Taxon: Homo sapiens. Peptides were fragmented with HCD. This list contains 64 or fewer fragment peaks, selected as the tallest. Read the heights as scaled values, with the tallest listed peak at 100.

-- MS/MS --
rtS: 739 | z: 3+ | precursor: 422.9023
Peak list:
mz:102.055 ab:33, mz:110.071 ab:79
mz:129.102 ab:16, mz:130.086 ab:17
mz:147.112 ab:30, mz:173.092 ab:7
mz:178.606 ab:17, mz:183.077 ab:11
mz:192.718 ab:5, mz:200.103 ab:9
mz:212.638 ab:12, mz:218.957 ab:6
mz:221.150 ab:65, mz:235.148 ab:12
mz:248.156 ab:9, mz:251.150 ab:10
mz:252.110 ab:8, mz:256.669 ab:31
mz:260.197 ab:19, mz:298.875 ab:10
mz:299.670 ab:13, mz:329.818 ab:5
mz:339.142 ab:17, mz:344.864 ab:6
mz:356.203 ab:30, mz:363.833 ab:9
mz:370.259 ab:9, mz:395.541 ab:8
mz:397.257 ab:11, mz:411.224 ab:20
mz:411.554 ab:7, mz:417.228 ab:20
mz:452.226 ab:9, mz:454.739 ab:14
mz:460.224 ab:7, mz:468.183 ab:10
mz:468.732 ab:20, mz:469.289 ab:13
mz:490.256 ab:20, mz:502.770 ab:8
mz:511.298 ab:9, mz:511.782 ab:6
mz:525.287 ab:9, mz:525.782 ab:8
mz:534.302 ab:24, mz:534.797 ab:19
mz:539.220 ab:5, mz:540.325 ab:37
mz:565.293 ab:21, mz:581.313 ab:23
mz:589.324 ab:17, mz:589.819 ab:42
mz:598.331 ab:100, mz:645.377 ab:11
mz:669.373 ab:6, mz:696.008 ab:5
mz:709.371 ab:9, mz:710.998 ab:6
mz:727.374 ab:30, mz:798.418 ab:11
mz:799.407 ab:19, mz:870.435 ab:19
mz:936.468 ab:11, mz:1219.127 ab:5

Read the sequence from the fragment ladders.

The precursor m/z of 422.9023 at charge 3+ translates to a neutral mass of 1265.685 Da.

y ladder from the C-terminus, baseline water + proton = 19.018:
y1 147.112: +128.094 = K
y2 260.197: +113.085 = L/I
y3 397.257: +137.060 = H
y4 511.298: +114.041 = N
y5 598.331: +87.033 = S
y6 727.374: +129.043 = E
y7 798.418: +71.044 = A
End of the y ladder to MH+: 468.27 = a gap, left open

b series read N-terminus first; origin at a proton (1.007):
b2 200.103: +199.096 = perhaps A + Q (order unknown)
b3 356.203: +156.100 = R
b4 469.289: +113.086 = L/I
b5 540.325: +71.036 = A
b6 669.373: +129.048 = E
b8 870.435: +201.062 = perhaps N + S (order unknown)
Remainder from the last b ion to MH+ minus water: 378.25 = a gap, left open

Sequence with mass gaps: [199.096 Da]RLAESNHLK. I and L are not distinguished.

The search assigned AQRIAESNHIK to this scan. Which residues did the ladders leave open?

Gap 199.096 -> AQ (199.096)
Its calculated mass is 1265.684 Da, and the precursor gives 1265.685.

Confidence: near certain
Marked peaks: [(598.331, "y5"), (110.071, "imm. H"), (589.819, "y10-NH3(2+)"), (540.325, "b5"), (102.055, "imm. E"), (356.203, "b3"), (147.112, "y1"), (727.374, "y6"), (534.302, "y9(2+)"), (581.313, "y5-NH3"), (417.228, "prec-NH3(3+)"), (260.197, "y2"), (870.435, "b8"), (589.324, "y10-H2O(2+)"), (130.086, "y1-NH3"), (339.142, "internal-SNH"), (178.606, "b3(2+)"), (129.102, "y1-H2O"), (469.289, "b4"), (299.670, "y5(2+)"), (235.148, "b4(2+)"), (397.257, "y3"), (183.077, "b2-NH3"), (798.418, "y7"), (251.150, "internal-HI"), (468.183, "internal-ESNH"), (452.226, "internal-SNHI"), (709.371, "y6-H2O"), (200.103, "b2"), (511.298, "y4"), (525.782, "y9-NH3(2+)"), (252.110, "internal-NH"), (669.373, "b6")]